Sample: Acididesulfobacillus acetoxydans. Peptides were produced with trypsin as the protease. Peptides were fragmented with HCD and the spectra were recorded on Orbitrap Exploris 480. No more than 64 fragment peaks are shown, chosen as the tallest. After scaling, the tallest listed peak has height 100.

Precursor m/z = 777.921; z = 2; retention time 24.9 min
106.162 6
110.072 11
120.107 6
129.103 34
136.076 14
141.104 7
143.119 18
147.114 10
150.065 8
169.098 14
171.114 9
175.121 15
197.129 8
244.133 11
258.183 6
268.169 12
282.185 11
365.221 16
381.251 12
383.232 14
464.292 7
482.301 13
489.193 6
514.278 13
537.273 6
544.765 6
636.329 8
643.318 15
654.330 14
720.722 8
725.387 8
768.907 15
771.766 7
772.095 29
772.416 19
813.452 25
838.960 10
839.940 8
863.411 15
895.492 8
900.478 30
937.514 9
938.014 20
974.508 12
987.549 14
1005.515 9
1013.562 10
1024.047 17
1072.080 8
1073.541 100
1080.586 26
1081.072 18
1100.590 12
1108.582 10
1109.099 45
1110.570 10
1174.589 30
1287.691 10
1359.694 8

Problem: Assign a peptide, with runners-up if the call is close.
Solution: VPALTPLGYPNQER, 0.99

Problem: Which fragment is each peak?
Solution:
175.121  y1
643.318  y5
863.411  y7
1073.541  y9
537.273  y9^2
1174.589  y10
1287.691  y11
197.129  b2
268.169  b3
381.251  b4
482.301  b5
464.292  b5-18
768.907  precursor-18^2
282.185  int. PAL
383.232  int. PALT
136.076  imm. Y

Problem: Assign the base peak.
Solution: m/z 1073.541 is labelled y9, which refers to the last 9 residues (PLGYPNQER), charge 1+.

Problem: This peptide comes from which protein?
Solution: Nitroreductase family (DEACI_2086, A0A8S0W828), residues 143 to 156.

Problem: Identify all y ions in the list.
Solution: y1, y5, y7, y9, y10 and y11.